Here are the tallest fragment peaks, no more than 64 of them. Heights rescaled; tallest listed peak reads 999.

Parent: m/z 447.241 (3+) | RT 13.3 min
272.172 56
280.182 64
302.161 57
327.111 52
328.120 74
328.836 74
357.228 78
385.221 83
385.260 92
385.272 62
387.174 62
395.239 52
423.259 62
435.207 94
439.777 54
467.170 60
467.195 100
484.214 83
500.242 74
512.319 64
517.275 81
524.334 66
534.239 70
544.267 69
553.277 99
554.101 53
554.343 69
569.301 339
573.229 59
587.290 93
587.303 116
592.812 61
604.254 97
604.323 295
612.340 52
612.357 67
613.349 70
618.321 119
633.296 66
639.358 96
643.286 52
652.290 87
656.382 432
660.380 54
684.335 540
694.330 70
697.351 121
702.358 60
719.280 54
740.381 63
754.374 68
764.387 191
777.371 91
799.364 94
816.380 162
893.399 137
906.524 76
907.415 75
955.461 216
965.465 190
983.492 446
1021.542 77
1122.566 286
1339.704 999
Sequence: SLRPDDDRIPR 99%
Modifications: none | Elemental formula: C55H94N20O19 | Backbone bonds with an ion: 6 of 10 | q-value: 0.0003 | Protein match: Eukaryotic translation initiation factor 3 subunit A (Eif3a, P23116) | Location: 949-959 | Neutral mass: 1338.701 Da
Fragment ions:
272.172 56 y2
280.182 64 ?
302.161 57 ?
327.111 52 ?
328.120 74 ?
328.836 74 ?
357.228 78 b3
385.221 83 int. DRI
385.260 92 y3
385.272 62 ?
387.174 62 ?
395.239 52 ?
423.259 62 ?
435.207 94 y7-NH3++
439.777 54 ?
467.170 60 ?
467.195 100 ?
484.214 83 int. RPDD
500.242 74 ?
512.319 64 ?
517.275 81 ?
524.334 66 y4-NH3
534.239 70 ?
544.267 69 ?
553.277 99 ?
554.101 53 ?
554.343 69 ?
569.301 339 b5
573.229 59 ?
587.290 93 ?
587.303 116 ?
592.812 61 ?
604.254 97 ?
604.323 295 ?
612.340 52 ?
612.357 67 ?
613.349 70 ?
618.321 119 y10-NH3++
633.296 66 ?
639.358 96 y5-NH3
643.286 52 ?
652.290 87 ?
656.382 432 y5
660.380 54 ?
684.335 540 b6
694.330 70 ?
697.351 121 ?
702.358 60 ?
719.280 54 ?
740.381 63 ?
754.374 68 y6-NH3
764.387 191 ?
777.371 91 ?
799.364 94 b7
816.380 162 ?
893.399 137 ?
906.524 76 ?
907.415 75 ?
955.461 216 b8
965.465 190 y8-H2O
983.492 446 y8
1021.542 77 ?
1122.566 286 y9-NH3
1339.704 999 p

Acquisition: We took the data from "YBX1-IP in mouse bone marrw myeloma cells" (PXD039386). The sample originates from Mus musculus. Sample details: material: bone marrow myeloma cells; treatment: immunoprecipitation with anti-YBX1 antibody; extract: YBX1 immunoprecipitate, in-gel trypsin digest. The enzyme used for digestion was trypsin. Acquired on Q Exactive HF with CID.